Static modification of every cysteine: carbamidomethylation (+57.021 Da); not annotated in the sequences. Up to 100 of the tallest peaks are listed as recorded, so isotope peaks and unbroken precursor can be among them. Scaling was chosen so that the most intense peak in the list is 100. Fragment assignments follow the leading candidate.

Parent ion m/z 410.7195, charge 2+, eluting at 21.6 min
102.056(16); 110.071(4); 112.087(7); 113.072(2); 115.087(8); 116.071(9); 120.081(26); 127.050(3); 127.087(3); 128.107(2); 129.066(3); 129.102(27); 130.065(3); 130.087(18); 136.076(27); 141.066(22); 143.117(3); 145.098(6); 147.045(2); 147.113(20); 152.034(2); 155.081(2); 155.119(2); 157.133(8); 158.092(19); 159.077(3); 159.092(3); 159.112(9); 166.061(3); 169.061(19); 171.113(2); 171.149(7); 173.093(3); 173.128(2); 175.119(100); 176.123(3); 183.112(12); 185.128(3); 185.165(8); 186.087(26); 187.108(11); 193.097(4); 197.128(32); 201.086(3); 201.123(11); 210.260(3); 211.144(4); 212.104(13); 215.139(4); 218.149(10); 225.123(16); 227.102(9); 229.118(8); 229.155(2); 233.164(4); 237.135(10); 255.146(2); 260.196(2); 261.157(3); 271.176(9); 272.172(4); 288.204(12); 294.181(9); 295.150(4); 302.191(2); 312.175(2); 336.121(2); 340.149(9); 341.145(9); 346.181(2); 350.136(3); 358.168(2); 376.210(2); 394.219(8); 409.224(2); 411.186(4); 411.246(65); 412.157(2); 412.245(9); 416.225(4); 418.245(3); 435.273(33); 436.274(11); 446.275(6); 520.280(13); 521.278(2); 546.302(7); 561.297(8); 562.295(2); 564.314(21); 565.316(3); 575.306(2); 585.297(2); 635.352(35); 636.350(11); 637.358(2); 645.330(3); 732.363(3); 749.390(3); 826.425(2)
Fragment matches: 102.056 imm. E, 112.087 imm. R-NH3, 120.081 imm. F, 158.092 a2, 169.061 b2-NH3, 175.119 y1, 176.123 y1 13C, 186.087 b2, 271.176 y2-NH3, 288.204 y2, 418.245 y3-NH3, 435.273 y3, 436.274 y3 13C, 546.302 y4-H2O, 564.314 y4, 565.316 y4 13C, 635.352 y5, 636.350 y5 13C, 637.358 y5 13C2, 732.363 y6-NH3, 749.390 y6
Possible sequences:
1) ANAEFIR (0.99)
Theoretical neutral mass: 819.4239 Da | Mass error: +0.7 ppm | Matched intensity: 39% | Bonds covered: 6 of 6 | Protein match: Acetyl-coa carboxylase (ACC1, B7G7S4) | Residues: 136-142

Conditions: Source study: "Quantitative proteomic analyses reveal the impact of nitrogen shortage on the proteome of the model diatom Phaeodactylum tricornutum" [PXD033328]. The sample was prepared from Phaeodactylum tricornutum. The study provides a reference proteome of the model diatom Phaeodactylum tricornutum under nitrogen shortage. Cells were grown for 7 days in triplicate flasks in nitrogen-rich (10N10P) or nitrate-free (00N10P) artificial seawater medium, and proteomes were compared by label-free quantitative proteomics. Sample details: strain: Pt1 CCMP2561; material: cells; time: 7 days. Protease: trypsin. Instrument: Q Exactive HF, HCD.